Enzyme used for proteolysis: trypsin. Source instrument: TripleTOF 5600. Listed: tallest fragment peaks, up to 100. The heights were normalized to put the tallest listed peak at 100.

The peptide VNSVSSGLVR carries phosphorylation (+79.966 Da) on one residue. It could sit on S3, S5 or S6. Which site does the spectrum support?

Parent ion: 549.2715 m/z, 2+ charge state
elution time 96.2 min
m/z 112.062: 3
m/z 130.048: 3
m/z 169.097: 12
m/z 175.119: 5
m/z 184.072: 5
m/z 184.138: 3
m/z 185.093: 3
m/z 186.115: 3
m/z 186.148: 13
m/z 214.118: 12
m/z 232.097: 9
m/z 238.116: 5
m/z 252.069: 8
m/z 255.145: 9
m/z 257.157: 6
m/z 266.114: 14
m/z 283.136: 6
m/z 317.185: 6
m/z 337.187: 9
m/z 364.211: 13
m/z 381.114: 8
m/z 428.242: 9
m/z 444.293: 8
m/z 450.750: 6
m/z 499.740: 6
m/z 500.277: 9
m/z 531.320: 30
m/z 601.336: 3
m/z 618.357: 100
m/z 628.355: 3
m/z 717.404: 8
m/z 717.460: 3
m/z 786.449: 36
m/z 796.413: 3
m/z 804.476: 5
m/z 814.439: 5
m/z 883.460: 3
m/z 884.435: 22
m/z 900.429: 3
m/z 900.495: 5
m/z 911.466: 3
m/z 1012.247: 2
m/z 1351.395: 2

When tested against b3 at 381.114 and y6 at 618.357, the placement at S3 holds and the placement at S5 does not. b3 at 381.114, y5 at 531.320 and y6 at 618.357 will fit S3 but will not fit S6. Assigned site S3: VNS(ph)VSSGLVR.

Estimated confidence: high
Fragment assignments:
175.119  y1
214.118  b2
257.157  y2-NH3
283.136  b3-H3PO4
381.114  b3
444.293  y4
450.750  y9-H3PO4^2
499.740  y9^2
500.277  p-H3PO4^2
531.320  y5
601.336  y6-NH3
618.357  y6
786.449  y8-H3PO4
884.435  y8
900.495  y9-H3PO4